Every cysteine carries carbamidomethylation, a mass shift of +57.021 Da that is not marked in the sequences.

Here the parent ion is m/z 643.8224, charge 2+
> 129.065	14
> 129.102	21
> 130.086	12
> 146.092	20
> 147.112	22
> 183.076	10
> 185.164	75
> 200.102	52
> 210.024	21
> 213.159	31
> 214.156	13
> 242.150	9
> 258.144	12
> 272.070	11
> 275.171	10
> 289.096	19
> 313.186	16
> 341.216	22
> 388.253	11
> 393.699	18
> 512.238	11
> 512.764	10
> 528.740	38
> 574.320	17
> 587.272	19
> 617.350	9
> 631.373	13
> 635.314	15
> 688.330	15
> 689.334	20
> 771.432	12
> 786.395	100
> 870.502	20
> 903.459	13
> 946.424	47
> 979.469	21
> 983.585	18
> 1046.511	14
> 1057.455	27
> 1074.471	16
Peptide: LVQCPDGEIQK
Match confidence: high, 99%
Formula: C54H91N15O19S
Calculated monoisotopic mass: 1285.6336 Da
Backbone bonds with an ion: 9 of 10
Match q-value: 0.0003
Protein match: RuvB-like 2 (ruvb-2, Q9GZH2)
Residues: 220-230
Stretches of unproven order: G7-E8
Annotated peaks: y1-H2O (129.102) | y1-NH3 (130.086) | y1 (147.112) | a2 (185.164) | b2 (213.159) | internal IQ-CO (214.156) | internal IQ (242.150) | y2-NH3 (258.144) | y2 (275.171) | internal QC (289.096) | b3 (341.216) | y3 (388.253) | y7^2 (393.699) | y9-H2O^2 (528.740) | y5 (574.320) | y10^2 (587.272) | parent-NH3^2 (635.314) | y6 (689.334) | y7 (786.395) | y8 (946.424) | y9-NH3 (1057.455) | y9 (1074.471)

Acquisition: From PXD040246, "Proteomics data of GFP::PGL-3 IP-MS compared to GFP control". Organism: Caenorhabditis elegans. Conditions of this sample: material: embryos; treatment: heat stress (26 °C); extract: GFP-Trap immunoprecipitation. The sample was digested using trypsin. Spectra were acquired by HCD fragmentation; the instrument was Orbitrap Exploris 480.